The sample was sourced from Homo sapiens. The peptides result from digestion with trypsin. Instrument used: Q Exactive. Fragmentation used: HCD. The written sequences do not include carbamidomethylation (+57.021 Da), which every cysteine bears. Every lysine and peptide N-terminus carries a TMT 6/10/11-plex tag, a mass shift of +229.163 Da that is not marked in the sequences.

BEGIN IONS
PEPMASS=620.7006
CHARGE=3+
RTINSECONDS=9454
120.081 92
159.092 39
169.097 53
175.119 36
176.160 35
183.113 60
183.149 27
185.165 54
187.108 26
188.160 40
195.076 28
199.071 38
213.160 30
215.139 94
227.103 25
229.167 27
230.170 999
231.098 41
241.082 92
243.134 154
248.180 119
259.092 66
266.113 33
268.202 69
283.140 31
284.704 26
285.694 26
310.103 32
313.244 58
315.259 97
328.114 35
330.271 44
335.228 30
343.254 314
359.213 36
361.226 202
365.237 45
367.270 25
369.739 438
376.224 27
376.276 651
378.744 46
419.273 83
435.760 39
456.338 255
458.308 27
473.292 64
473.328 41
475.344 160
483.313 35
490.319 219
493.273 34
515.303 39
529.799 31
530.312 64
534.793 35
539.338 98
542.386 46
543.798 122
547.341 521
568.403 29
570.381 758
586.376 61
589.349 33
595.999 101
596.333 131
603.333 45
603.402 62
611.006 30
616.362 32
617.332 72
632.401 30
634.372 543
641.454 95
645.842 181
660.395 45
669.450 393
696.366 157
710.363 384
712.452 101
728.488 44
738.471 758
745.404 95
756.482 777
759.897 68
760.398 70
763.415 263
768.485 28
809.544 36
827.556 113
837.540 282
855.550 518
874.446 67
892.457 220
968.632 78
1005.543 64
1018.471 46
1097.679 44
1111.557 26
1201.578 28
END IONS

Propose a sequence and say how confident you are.
ILNVSVIEESGNK
P(correct): 99%
Also possible: none

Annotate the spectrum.
169.097 internal VS-H2O, 185.165 internal VI-CO, 187.108 internal VS, 213.160 internal VI, 215.139 internal IE-CO, 230.170 cleaved tag, 231.098 internal EE-CO, 241.082 internal EE-H2O, 243.134 internal IE, 259.092 internal EE, 315.259 a1, 343.254 b1, 376.276 y1, 456.338 b2, 473.292 y2-NH3, 490.319 y2, 530.312 y3-NH3, 542.386 a3, 543.798 y8-H2O 2+, 547.341 y3, 570.381 b3, 616.362 y4-H2O, 634.372 y4, 641.454 a4, 669.450 b4, 728.488 a5, 738.471 b5-H2O, 745.404 y5-H2O, 756.482 b5, 763.415 y5, 827.556 a6, 837.540 b6-H2O, 855.550 b6, 874.446 y6-H2O, 892.457 y6, 968.632 b7, 1005.543 y7, 1097.679 b8

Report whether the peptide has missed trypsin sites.
Zero missed sites.

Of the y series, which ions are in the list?
y1, y2, y3, y4, y5, y6 and y7.